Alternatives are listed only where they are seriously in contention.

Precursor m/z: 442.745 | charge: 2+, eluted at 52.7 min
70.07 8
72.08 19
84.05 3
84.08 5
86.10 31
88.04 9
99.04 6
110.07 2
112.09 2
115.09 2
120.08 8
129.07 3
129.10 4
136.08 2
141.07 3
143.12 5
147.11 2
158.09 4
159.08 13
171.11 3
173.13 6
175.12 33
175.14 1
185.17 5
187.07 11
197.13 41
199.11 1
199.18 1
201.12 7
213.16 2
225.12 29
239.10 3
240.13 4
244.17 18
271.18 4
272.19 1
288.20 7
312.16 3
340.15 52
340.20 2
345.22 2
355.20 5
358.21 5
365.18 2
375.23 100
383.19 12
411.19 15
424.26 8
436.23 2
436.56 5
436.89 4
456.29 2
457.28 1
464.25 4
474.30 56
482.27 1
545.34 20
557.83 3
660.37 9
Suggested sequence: (-17.03)-QLDAVSLR
Assignment confidence: very high, 99%
Formula: C38H65N11O13
Calculated mass: 883.4763 Da
Protein: ATP synthase subunit delta (atpH, Q0RDB1)
Species: Frankia alni
Peak assignments: {"72.08": "Imm-V", "84.05": "a1+", "86.10": "Imm-L/I", "88.04": "Imm-D", "112.09": "Imm-R-NH3", "143.12": "internal-AV-CO", "158.09": "y1-NH3+", "159.08": "internal-DA-CO", "171.11": "internal-AV", "173.13": "internal-SL-CO", "175.12": "y1+", "187.07": "internal-DA", "197.13": "a2+", "201.12": "internal-SL", "225.12": "b2+", "271.18": "y2-NH3+", "288.20": "y2+", "312.16": "a3+", "340.15": "b3+", "358.21": "y3-NH3+", "375.23": "y3+", "383.19": "a4+", "411.19": "b4+", "456.29": "y4-H2O+", "457.28": "y4-NH3+", "474.30": "y4+", "545.34": "y5+", "660.37": "y6+"}

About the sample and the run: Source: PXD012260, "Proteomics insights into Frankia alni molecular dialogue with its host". Source organism: Frankia alni ACN14a. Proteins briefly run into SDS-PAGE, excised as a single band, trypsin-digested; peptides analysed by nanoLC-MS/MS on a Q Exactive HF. Sample details: strain: ACN14a. Proteins were proteolysed with trypsin.